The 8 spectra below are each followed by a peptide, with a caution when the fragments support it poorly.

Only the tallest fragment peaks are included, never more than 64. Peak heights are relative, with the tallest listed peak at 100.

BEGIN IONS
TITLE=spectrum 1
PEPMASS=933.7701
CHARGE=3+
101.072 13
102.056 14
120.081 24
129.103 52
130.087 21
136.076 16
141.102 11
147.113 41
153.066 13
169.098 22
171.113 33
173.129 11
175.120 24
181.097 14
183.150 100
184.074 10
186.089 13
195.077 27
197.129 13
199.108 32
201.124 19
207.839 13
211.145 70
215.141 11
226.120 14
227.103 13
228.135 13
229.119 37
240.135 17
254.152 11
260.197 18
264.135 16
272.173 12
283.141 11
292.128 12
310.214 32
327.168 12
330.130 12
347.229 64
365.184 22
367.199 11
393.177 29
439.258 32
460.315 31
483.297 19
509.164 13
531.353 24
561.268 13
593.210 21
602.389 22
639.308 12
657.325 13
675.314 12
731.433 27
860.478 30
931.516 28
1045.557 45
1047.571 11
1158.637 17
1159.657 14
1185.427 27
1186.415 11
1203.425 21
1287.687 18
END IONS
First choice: ST(ph)PT(ph)PAASGTATPIVELNAEEAALSLK
Confidence: 20%
Other contenders: STPT(ph)PAAS(ph)GTATPIVELNAEEAALSLK (10%); S(ph)TPT(ph)PAASGTATPIVELNAEEAALSLK (10%); S(ph)T(ph)PTPAASGTATPIVELNAEEAALSLK (10%)
Peaks accounted for (best match): 102.056 (immonium E); 129.103 (y1-H2O); 130.087 (y1-NH3); 147.113 (y1); 240.135 (internal PAA); 260.197 (y2); 310.214 (internal PIV); 327.168 (internal PAAS); 330.130 (internal AEE); 347.229 (y3); 439.258 (internal PIVE); 460.315 (y4); 531.353 (y5); 602.389 (y6); 731.433 (y7); 860.478 (y8); 931.516 (y9); 1045.557 (y10); 1158.637 (y11); 1185.427 (b12-H2O); 1203.425 (b12); 1287.687 (y12)

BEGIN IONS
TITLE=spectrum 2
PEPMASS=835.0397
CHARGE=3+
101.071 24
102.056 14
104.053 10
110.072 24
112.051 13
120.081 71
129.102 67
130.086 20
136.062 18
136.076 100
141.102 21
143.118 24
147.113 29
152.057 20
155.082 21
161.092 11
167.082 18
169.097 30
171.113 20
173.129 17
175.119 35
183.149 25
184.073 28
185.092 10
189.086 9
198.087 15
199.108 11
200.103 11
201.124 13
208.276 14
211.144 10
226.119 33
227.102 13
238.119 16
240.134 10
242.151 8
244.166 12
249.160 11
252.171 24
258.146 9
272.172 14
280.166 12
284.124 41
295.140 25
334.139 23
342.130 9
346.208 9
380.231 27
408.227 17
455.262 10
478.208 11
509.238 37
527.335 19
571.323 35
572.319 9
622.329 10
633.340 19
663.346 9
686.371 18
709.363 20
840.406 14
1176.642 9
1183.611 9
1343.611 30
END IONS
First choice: TSYLTS(ph)PAMKPSSTMMSLNYGR
Confidence: 65%
Other contenders: TSYLT(ph)SPAMKPSSTMMSLNYGR (15%)
Protein match: GDS1 winged helix domain-containing protein (NCU04765, Q7S688)
Peaks accounted for (best match): 104.053 (immonium M); 136.076 (immonium Y); 161.092 (a2); 175.119 (y1); 189.086 (b2); 334.139 (b3-H2O); 509.238 (y4); 622.329 (y5); 709.363 (y6); 840.406 (y7); 1343.611 (y12)

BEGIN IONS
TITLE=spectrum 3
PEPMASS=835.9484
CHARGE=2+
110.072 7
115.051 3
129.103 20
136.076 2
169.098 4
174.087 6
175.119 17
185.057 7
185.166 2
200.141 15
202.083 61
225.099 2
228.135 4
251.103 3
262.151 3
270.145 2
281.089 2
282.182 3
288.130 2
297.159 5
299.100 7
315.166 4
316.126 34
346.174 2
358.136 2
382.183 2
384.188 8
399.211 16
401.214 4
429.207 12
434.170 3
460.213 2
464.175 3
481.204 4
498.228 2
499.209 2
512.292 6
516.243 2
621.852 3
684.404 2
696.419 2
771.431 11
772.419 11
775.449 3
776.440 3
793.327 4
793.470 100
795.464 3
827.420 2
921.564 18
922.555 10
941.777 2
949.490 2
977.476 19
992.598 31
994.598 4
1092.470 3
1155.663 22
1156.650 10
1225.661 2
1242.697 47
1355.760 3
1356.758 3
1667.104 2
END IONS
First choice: NSNISYAKPALIHSR
Confidence: 99%
Other contenders: none close
Modifications: none
Backbone bonds with an ion: 12 of 14
Protein match: Tryptophan--tRNA ligase, cytoplasmic (trp-5, Q1K6W9)
Peaks accounted for: 110.072 (immonium H); 136.076 (immonium Y); 169.098 (internal PA); 174.087 (a2); 175.119 (y1); 185.057 (b2-NH3); 200.141 (internal AK); 202.083 (b2); 225.099 (internal HS); 228.135 (internal NI); 251.103 (internal SY); 262.151 (y2); 282.182 (internal PAL); 288.130 (a3); 299.100 (b3-NH3); 315.166 (internal SNI); 316.126 (b3); 382.183 (y3-NH3); 399.211 (y3); 401.214 (a4); 429.207 (b4); 498.228 (b5-H2O); 512.292 (y4); 516.243 (b5); 621.852 (y11^2+); 696.419 (y6); 776.440 (y7-NH3); 793.470 (y7); 921.564 (y8); 992.598 (y9); 1155.663 (y10); 1225.661 (y11-NH3); 1242.697 (y11)

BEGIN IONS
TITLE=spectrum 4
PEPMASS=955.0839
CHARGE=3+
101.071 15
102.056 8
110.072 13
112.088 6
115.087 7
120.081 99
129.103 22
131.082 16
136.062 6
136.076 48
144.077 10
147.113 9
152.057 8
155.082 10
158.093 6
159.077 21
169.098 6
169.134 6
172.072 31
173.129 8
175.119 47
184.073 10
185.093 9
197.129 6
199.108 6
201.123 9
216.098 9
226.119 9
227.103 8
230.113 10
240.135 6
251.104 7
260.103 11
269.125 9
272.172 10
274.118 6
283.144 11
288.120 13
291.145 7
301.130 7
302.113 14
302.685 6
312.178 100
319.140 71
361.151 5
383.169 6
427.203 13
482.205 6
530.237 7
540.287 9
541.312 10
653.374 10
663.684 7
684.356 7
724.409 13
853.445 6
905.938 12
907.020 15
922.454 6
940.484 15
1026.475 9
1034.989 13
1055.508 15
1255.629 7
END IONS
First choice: NGFYSQPGNNFS(ph)NTSIDSEALLDHR
Confidence: 55%
Other contenders: NGFYSQPGNNFSNT(ph)SIDSEALLDHR (35%)
Protein match: CorA family metal ion transporter (NCU03312, Q7SEN2)
Peaks accounted for (best match): 101.071 (immonium Q); 102.056 (immonium E); 110.072 (immonium H); 112.088 (immonium R-NH3); 120.081 (immonium F); 136.076 (immonium Y); 144.077 (a2); 155.082 (internal PG); 158.093 (y1-NH3); 172.072 (b2); 173.129 (internal SI-CO); 175.119 (y1); 201.123 (internal SI); 216.098 (internal SQ); 226.119 (internal QP); 251.104 (internal YS); 269.125 (internal PGN); 288.120 (internal SEA); 291.145 (a3); 301.130 (b3-H2O); 302.113 (b3-NH3); 312.178 (y2); 319.140 (b3); 383.169 (internal PGNN); 427.203 (y3); 482.205 (b4); 530.237 (internal PGNNF); 540.287 (y4); 653.374 (y5); 724.409 (y6); 853.445 (y7); 940.484 (y8); 1034.989 (y19-H3PO4^2+); 1055.508 (y9); 1255.629 (y11)

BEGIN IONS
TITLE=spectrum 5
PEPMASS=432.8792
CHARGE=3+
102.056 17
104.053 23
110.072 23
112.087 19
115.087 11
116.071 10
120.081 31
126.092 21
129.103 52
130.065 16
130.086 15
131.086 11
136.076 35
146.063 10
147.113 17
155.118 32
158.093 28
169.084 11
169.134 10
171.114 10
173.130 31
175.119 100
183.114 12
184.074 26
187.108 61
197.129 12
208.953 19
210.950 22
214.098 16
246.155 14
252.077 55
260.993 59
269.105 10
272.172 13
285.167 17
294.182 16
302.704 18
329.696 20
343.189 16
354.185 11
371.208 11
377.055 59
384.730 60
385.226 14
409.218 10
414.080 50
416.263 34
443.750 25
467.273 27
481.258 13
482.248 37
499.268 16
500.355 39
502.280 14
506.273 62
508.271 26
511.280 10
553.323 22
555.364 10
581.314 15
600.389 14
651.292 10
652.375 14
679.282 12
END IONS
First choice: RWSVNS(ph)AGLAR
Confidence: 40%
Other contenders: RWS(ph)VNSAGLAR (35%); S(ph)LEIDRPVMR at M+1 (10%)
Peaks accounted for (best match): 112.087 (immonium R-NH3); 158.093 (y1-NH3); 175.119 (y1); 246.155 (y2); 343.189 (b2); 385.226 (y8-H3PO4^2+); 416.263 (y4); 511.280 (b4-H2O)

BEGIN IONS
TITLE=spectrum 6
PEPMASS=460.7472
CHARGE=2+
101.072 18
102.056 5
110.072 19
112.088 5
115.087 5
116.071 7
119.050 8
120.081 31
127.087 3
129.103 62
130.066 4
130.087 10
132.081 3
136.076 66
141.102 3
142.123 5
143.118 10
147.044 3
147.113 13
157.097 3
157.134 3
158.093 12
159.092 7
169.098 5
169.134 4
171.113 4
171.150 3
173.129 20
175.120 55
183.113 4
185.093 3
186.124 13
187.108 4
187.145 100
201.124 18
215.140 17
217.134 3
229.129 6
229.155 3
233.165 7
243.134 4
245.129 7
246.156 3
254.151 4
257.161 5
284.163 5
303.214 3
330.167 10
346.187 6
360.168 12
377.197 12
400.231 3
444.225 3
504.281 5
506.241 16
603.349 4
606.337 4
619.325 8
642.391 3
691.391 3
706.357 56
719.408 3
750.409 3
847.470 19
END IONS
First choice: TLSIEMAR
Confidence: 99%
Other contenders: none close
Modifications: none
Backbone bonds with an ion: 6 of 7
Protein match: RRM domain-containing protein (NCU04164, V5IPH9)
Peaks accounted for: 102.056 (immonium E); 112.088 (immonium R-NH3); 158.093 (y1-NH3); 175.120 (y1); 187.145 (a2); 215.140 (b2); 229.129 (y2-NH3); 246.156 (y2); 284.163 (b3-H2O); 330.167 (internal SIE); 360.168 (y3-NH3); 377.197 (y3); 506.241 (y4); 619.325 (y5); 706.357 (y6)

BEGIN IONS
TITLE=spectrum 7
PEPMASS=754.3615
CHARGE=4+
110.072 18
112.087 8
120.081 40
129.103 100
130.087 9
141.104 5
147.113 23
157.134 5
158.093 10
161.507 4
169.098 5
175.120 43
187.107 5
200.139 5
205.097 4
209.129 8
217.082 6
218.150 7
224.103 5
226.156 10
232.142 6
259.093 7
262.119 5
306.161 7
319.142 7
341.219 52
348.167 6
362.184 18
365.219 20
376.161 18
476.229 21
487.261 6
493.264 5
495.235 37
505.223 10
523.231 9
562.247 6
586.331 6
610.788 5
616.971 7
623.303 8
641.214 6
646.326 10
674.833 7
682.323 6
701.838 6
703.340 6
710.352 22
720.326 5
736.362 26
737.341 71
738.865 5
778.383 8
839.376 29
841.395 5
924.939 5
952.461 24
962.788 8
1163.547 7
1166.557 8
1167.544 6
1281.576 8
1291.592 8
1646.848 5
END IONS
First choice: KPSGPARPDAAGADGAKGEDDVLSEEEFAK
Confidence: 90%
Other contenders: none close
Modifications: none
Backbone bonds with an ion: 14 of 29
Protein match: Peroxin (pex19, Q1K773)
Peaks accounted for: 112.087 (immonium R-NH3); 120.081 (immonium F); 129.103 (y1-H2O); 130.087 (y1-NH3); 147.113 (y1); 200.139 (y2-H2O); 209.129 (b2-NH3); 218.150 (y2); 226.156 (b2); 232.142 (b7^3+); 365.219 (y3); 616.971 (b20^3+); 623.303 (y5); 646.326 (b14^2+); 674.833 (b15^2+); 701.838 (b16-NH3^2+); 710.352 (b16^2+); 839.376 (y7); 924.939 (b20^2+); 952.461 (y8); 962.788 (y29^3+); 1166.557 (y10); 1281.576 (y11)

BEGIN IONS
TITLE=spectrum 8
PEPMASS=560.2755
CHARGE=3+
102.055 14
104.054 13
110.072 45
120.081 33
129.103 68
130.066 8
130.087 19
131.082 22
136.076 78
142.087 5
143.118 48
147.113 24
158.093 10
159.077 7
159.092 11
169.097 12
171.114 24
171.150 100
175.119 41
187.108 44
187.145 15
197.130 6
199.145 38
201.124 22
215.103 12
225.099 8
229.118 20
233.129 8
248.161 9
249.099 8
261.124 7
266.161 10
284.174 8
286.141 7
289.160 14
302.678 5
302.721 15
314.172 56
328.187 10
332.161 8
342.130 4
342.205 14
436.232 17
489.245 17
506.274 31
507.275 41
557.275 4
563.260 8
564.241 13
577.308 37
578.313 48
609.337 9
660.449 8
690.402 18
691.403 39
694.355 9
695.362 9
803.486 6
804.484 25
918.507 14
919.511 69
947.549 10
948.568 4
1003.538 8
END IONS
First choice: SAPGHKLSIS(ph)NAFGGR
Confidence: 55%
Other contenders: SAPGHKLS(ph)ISNAFGGR (35%)
Protein match: Pre-mRNA splicing factor CLF1 (NCU09316, Q7SDF5)
Peaks accounted for (best match): 110.072 (immonium H); 120.081 (immonium F); 131.082 (a2); 158.093 (y1-NH3); 159.077 (b2); 175.119 (y1); 289.160 (y3); 436.232 (y4); 507.275 (y5); 578.313 (b6); 1003.538 (y10-H3PO4)

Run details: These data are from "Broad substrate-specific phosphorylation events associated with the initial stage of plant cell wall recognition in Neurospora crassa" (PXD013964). The analysed material came from Neurospora crassa. The study asks how Neurospora crassa changes protein phosphorylation in the first minutes after sensing plant cell wall-related sugars. Sucrose-grown wild-type mycelium was starved briefly, then shifted for 2 min to D-galacturonic acid plus L-rhamnose, D-glucose, D-xylose, cellobiose or glucomannodextrins, or kept for 1 h without carbon, with 4 biological replicates. Global proteome and IMAC-enriched phosphoproteome were measured label-free. Protease for the digest: trypsin. Data acquired on Q Exactive.